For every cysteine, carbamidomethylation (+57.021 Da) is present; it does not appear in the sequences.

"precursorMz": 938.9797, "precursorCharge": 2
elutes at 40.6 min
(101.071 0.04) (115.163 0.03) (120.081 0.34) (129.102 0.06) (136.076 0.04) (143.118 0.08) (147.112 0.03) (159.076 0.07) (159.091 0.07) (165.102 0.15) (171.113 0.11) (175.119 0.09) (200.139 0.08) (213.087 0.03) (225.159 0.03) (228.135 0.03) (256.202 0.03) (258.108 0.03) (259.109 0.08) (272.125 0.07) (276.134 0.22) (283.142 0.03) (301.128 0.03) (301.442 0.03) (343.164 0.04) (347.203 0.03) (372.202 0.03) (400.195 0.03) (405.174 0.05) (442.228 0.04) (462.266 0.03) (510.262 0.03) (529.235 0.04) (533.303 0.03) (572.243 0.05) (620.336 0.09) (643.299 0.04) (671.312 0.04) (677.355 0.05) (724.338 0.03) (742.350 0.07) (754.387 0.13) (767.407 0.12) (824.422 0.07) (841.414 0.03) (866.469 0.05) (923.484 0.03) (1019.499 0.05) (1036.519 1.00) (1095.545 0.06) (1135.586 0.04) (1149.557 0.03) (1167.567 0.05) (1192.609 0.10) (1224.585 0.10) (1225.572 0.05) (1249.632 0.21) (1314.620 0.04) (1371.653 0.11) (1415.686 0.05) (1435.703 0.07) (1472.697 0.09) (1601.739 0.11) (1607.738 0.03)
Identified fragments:
imm(F): 120.081
imm(Y): 136.076
a2: 143.118
imm(W): 159.091
b2: 171.113
y1: 175.119
internal AVG: 228.135
internal VGD: 272.125
internal WGG: 301.128
y3: 347.203
internal WGGV: 400.195
b5: 442.228
y4: 510.262
b8-H2O: 724.338
b8: 742.350
y6: 754.387
b9: 841.414
y9-NH3: 1019.499
y9: 1036.519
y10: 1135.586
y11: 1192.609
y12: 1249.632
y13: 1435.703
Proposed peptide: VAVGDWGGVPNAPFYTAR [0.90]
PTMs: none
Theoretical neutral mass: 1875.9268 Da
Mass error: +9.6 ppm
Share of listed intensity explained: 53%
Protein: Tartrate-resistant acid phosphatase type 5 (ACP5, F6WFF6)
Residues: 29-46

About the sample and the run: The sample originates from Equus caballus. The sample: material: embryo (conceptus). The peptides result from digestion with trypsin. Mass spectrometer Q Exactive HF, fragmentation HCD.